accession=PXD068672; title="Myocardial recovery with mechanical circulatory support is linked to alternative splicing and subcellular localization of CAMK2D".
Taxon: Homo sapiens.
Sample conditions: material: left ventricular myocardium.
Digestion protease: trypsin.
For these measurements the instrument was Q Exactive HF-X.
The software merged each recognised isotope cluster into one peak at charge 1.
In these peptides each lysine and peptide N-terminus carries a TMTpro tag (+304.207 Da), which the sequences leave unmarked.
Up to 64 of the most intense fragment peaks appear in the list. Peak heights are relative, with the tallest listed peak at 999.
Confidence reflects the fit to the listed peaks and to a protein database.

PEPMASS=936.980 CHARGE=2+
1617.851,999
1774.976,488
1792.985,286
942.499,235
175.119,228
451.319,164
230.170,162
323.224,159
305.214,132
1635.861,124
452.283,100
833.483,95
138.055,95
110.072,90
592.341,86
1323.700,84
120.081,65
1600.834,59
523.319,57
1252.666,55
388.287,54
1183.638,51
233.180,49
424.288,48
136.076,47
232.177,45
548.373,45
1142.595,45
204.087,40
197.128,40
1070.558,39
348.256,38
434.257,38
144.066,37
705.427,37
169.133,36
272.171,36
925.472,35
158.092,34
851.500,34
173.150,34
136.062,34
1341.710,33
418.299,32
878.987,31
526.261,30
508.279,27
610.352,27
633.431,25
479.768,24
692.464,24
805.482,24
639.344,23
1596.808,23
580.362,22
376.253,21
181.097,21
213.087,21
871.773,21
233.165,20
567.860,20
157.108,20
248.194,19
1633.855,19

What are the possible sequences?
FAS[Phospho]LQPVSNQIER
Estimated probability: 99%

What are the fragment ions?
175.119: y1 +R
942.499: y8
1070.558: y9 +Q
1183.638: y10 +L
452.283: b1 +F
523.319: b2 +A
157.108: y1-18
158.092: y1-17
925.472: y8-17
1252.666: y11-98
1323.700: y12-98
592.341: b3-98
705.427: b4-98
833.483: b5-98
424.288: a1
526.261: internal-PVSNQ
639.344: internal-PVSNQI
120.081: imm(F)
305.214: whole tag

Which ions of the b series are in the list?
b1 and b2.

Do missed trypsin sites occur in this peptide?
No.

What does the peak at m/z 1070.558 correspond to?
m/z 1070.558 is labelled y9, which refers to the last 9 residues (QPVSNQIER), charge 1+.

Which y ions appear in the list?
y1, y8, y9 and y10.